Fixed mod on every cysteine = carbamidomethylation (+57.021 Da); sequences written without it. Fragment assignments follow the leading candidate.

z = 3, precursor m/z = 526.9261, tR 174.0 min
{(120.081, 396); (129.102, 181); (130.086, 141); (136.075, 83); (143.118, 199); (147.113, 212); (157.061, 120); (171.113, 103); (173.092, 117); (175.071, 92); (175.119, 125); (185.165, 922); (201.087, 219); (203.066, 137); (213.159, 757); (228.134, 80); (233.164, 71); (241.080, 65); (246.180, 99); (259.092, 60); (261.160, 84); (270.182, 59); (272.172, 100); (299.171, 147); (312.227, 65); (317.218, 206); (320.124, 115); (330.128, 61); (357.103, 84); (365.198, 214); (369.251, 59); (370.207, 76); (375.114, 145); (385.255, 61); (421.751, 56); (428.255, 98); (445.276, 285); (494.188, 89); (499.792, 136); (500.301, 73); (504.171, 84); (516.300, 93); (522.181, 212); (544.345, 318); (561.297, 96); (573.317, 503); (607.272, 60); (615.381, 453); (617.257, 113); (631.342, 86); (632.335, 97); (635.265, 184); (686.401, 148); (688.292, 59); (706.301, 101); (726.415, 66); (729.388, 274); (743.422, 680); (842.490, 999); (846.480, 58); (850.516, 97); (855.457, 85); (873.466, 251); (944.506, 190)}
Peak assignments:
| m/z | ion |
|---|---|
| 147.113 | y1+ |
| 246.180 | y2+ |
| 317.218 | y3+ |
| 445.276 | y4+ |
| 544.345 | y5+ |
| 615.381 | y6+ |
| 873.466 | y8+ |
| 944.506 | y9+ |
| 203.066 | b2+ |
| 375.114 | b4+ |
| 522.181 | b5+ |
| 635.265 | b6+ |
| 706.301 | b7+ |
| 129.102 | y1-H2O+ |
| 130.086 | y1-NH3+ |
| 726.415 | y7-H2O+ |
| 855.457 | y8-H2O+ |
| 357.103 | b4-H2O+ |
| 504.171 | b5-H2O+ |
| 617.257 | b6-H2O+ |
| 688.292 | b7-H2O+ |
| 175.071 | a2+ |
| 494.188 | a5+ |
| 607.272 | a6+ |
| 299.171 | int(AVQ) |
| 320.124 | int(GDF) |
| 330.128 | int(AEE) |
| 370.207 | int(AVQA) |
| 120.081 | immonium F |
Best candidate: SDGDFLAEEAVQAVK - very high, 99%
PTMs: none
Formula: C68H107N17O26
Monoisotopic mass: 1577.7573 Da
Bonds covered: 11 of 14
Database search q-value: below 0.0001
Residues the ladder does not order: S1-D2, G3-D4
Probably co-isolated: LVVGLGMLPR/2 at m/z 527.83, with y1+ 175.119, b2+ 213.159, y2+ 272.172, b3+ 312.227, b4+ 369.251, y3+ 385.255, y5+ 573.317, y6+ 686.401, y7+ 743.422, y8+ 842.490

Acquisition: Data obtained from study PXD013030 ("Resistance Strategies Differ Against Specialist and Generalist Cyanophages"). Sample details: organism: Synechococcus; treatment: uninfected. Digestion: trypsin. These are HCD spectra acquired on Q Exactive.